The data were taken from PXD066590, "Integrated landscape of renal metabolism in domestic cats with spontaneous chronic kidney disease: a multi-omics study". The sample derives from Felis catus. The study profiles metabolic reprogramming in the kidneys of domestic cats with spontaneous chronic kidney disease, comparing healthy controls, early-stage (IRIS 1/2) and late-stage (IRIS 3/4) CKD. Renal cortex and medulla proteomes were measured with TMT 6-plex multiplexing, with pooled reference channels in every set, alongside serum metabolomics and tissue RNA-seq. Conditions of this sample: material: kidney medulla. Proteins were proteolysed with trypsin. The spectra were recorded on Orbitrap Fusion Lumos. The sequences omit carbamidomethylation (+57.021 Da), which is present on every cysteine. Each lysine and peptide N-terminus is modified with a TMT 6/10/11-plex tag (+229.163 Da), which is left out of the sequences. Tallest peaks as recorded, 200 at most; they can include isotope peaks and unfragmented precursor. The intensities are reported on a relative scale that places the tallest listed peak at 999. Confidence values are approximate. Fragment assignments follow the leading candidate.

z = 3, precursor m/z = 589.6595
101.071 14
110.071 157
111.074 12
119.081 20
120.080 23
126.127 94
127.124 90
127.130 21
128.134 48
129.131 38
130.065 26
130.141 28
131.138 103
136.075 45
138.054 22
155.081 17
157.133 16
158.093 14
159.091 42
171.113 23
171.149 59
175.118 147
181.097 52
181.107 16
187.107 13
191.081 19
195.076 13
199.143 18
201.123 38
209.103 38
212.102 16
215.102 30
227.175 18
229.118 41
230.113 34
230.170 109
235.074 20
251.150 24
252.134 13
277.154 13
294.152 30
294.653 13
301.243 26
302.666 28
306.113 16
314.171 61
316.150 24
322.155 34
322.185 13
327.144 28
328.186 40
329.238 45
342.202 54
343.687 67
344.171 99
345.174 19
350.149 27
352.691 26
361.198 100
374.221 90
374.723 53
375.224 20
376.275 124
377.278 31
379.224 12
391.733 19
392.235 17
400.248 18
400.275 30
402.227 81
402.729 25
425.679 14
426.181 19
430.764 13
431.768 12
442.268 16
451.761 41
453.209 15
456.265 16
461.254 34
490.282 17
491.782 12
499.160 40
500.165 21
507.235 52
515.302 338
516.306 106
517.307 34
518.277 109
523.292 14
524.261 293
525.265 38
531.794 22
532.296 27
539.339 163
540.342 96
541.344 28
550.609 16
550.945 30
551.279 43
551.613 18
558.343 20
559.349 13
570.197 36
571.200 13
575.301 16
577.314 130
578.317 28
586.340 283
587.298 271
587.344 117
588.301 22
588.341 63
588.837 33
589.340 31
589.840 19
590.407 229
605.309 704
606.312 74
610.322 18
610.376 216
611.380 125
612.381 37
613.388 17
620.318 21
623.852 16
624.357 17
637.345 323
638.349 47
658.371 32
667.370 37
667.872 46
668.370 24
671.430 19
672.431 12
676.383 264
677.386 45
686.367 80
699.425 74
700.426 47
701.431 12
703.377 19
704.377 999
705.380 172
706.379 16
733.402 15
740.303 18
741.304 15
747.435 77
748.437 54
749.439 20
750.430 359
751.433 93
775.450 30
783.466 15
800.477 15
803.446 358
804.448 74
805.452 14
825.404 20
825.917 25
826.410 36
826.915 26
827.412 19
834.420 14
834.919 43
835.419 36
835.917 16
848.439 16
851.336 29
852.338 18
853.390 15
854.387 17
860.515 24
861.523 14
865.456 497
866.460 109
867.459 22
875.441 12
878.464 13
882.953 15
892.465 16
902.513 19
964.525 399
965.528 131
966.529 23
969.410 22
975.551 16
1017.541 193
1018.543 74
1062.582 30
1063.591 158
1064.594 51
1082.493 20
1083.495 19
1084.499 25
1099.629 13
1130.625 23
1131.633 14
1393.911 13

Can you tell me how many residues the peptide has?
14 residues in total.

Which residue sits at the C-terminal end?
Arginine, i.e. R.

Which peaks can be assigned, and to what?
175.118 (y1 +R); 361.198 (y2 +W); 524.261 (y3 +Y); 637.345 (y4 +L); 750.430 (y5 +L); 865.456 (y6 +D); 964.525 (y7 +V); 1063.591 (y8 +V); 532.296 (y8++); 374.221 (b2 +GS); 461.254 (b3 +S); 518.277 (b4 +G); 605.309 (b5 +S); 704.377 (b6 +V); 803.446 (b7 +V); 902.513 (b8 +V); 1017.541 (b9 +D); 1130.625 (b10 +L); 158.093 (y1-NH3); 344.171 (y2-NH3); 507.235 (y3-NH3); 620.318 (y4-NH3); 733.402 (y5-NH3); 523.292 (y8-H2O++); 587.298 (b5-H2O); 686.367 (b6-H2O); 490.282 (a4); 577.314 (a5); 676.383 (a6); 775.450 (a7); 171.149 (int VV-CO); 187.107 (int SV); 199.143 (int VV); 201.123 (int DL-CO); 215.102 (int VD); 227.175 (int LL); 229.118 (int DL); 277.154 (int LY); 314.171 (int VVD); 322.155 (int YW-CO); 328.186 (int VDL); 342.202 (int DLL); 350.149 (int YW); 136.075 (imm. Y); 159.091 (imm. W); 230.170 (whole tag); 126.127 (reporter ion); 127.124 (reporter ion); 127.130 (reporter ion); 128.134 (reporter ion); 129.131 (reporter ion); 130.141 (reporter ion); 131.138 (reporter ion); 345.174 (y2-NH3 13C); 375.224 (b2 13C); 525.265 (y3 13C); 578.317 (a5 13C); 588.301 (b5-H2O 13C); 606.312 (b5 13C); 638.349 (y4 13C); 677.386 (a6 13C); 705.380 (b6 13C); 706.379 (b6 13C2); 751.433 (y5 13C); 804.448 (b7 13C); 805.452 (b7 13C2); 866.460 (y6 13C); 867.459 (y6 13C2); 965.528 (y7 13C); 966.529 (y7 13C2); 1018.543 (b9 13C); 1064.594 (y8 13C); 1131.633 (b10 13C)

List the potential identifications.
GSSGSVVVDLLYWR, 0.99

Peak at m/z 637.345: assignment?
m/z 637.345 = y4; the last 4 residues (LYWR), charge 1+.

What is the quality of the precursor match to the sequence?
The error is +0.1 ppm, given a calculated m/z of 589.6595.